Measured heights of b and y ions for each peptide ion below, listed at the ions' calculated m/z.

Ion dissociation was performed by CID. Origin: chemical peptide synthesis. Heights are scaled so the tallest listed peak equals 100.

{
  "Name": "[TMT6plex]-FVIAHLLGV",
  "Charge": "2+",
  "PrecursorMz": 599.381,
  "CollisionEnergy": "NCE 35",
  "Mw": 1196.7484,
  "masses": [399.2472,401.2758,455.7892,512.3312,538.3348,540.8420,589.3911,660.4282,797.4871,910.5712],
  "heights": [74,1,100,59,2,46,3,15,10,3],
  "ann": ["b5(2+)","y4","b6(2+)","b7(2+)","y5","b8(2+)","b3","b4","b5","b6"]
}

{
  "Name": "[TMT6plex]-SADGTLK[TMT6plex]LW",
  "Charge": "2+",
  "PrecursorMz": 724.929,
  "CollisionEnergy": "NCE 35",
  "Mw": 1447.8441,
  "masses": [317.2022,318.1812,388.2393,445.2891,473.7998,503.2663,531.3133,560.2878,566.3423,566.8318,622.8843,661.3354,675.4391,774.4195,788.5232,889.5709,946.5923,1061.6193,1131.6774,1132.6564,1244.7615],
  "heights": [7,1,9,1,2,95,3,4,51,28,89,8,14,7,7,5,100,8,2,6,2],
  "ann": ["b1","y2","b2","y5(2+)","y6(2+)","b3","y7(2+)","b4","b7(2+)","y8(2+)","b8(2+)","b5","y3","b6","y4","y5","y6","y7","b7","y8","b8"]
}

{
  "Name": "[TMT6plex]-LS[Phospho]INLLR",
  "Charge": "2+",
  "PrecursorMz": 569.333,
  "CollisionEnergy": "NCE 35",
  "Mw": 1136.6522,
  "masses": [175.1190,288.2030,343.2543,401.2871,510.2526,515.3300,623.3367,628.4141,737.3796,795.4124,850.4637,963.5477],
  "heights": [19,19,22,20,26,32,3,100,16,8,26,40],
  "ann": ["y1","y2","b1","y3","b2","y4","b3","y5","b4","y6","b5","b6"]
}

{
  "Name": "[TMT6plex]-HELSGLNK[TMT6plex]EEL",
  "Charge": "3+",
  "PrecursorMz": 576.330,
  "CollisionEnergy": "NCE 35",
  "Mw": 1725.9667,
  "masses": [305.1815,348.6975,367.2291,377.2083,390.1871,431.2476,433.7503,487.7896,490.7718,496.2717,516.3004,559.8163,609.3558,616.3584,669.4007,696.3878,733.9220,747.4450,753.4092,798.4433,861.4879,866.4933],
  "heights": [8,12,4,32,8,8,48,8,28,8,8,12,16,8,68,16,100,16,20,20,32,12],
  "ann": ["b3(2+)","b4(2+)","b1","b5(2+)","y3","y5(2+)","b6(2+)","y6(2+)","b7(2+)","b2","y7(2+)","y8(2+)","b3","y9(2+)","b8(2+)","b4","b9(2+)","y4","b5","b10(2+)","y5","b6"]
}